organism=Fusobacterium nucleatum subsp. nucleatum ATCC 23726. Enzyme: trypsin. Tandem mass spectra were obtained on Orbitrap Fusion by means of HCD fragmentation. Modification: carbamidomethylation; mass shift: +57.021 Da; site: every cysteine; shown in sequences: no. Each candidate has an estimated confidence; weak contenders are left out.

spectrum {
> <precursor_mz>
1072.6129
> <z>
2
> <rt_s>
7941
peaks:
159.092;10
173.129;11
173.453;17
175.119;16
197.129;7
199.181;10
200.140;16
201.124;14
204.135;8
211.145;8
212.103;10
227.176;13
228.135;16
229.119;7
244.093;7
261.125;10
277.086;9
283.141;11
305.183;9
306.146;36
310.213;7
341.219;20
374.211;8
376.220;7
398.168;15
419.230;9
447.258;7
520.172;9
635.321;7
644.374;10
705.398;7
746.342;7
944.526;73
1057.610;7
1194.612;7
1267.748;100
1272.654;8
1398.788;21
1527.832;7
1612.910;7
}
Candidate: SAFIIGAGIISHYLAQELLK
Conf.: tentative, 60%
Precursor neutral mass: 2143.211 Da
Peak annotations: 306.146: b3; 419.230: b4; 705.398: y12-H2O^2; 1612.910: y15